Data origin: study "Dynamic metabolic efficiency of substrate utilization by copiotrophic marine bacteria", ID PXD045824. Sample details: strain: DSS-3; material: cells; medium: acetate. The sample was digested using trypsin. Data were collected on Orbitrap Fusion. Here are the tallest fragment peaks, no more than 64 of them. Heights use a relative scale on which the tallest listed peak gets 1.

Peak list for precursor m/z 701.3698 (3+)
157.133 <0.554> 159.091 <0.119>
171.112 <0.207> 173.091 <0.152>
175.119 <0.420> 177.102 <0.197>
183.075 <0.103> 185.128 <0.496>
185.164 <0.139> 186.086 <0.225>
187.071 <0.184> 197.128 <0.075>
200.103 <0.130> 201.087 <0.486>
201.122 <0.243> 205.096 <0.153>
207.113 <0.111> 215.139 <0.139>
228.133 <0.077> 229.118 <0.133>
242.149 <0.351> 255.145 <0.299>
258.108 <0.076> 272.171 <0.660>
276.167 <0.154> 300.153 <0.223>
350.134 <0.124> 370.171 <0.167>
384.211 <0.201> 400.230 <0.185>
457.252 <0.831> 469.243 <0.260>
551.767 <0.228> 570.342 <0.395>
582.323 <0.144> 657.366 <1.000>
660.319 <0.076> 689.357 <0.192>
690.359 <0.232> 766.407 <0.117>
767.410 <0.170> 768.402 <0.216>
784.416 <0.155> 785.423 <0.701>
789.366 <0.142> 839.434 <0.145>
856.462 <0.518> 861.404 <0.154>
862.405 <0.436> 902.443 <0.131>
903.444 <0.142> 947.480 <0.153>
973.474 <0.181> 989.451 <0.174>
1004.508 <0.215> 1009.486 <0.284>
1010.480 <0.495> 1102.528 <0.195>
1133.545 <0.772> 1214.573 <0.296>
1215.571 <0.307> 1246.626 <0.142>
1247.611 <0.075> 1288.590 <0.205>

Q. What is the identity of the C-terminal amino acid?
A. The residue is arginine (R).

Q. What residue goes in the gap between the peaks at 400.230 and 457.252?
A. The two peaks differ by 57.022; this matches glycine (G), residue mass 57.021.

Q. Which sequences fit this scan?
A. IPSGQVTTYGELAQSIGQPR
Confidence in the match: 99%

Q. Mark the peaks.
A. 175.119 (y1), 272.171 (y2), 400.230 (y3), 457.252 (y4), 657.366 (y6), 785.423 (y7), 856.462 (y8), 582.323 (b6), 784.416 (b8), 947.480 (b9), 1004.508 (b10), 1133.545 (b11), 1246.626 (b12), 255.145 (y2-NH3), 767.410 (y7-H2O), 768.402 (y7-NH3), 384.211 (y7-H2O 2+), 839.434 (y8-NH3), 766.407 (b8-H2O), 157.133 (internal LA-CO), 171.112 (internal IG), 185.128 (internal LA), 186.086 (internal GQ), 187.071 (internal GE), 200.103 (internal AQ), 201.122 (internal VT), 228.133 (internal QV), 300.153 (internal GEL), 350.134 (internal YGE), 370.171 (internal PSGQ), 469.243 (internal PSGQV)

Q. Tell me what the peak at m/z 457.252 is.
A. Ion y4 is the peak at m/z 457.252: the last 4 residues (GQPR), charge 1+.

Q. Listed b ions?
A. b6, b8, b9, b10, b11 and b12.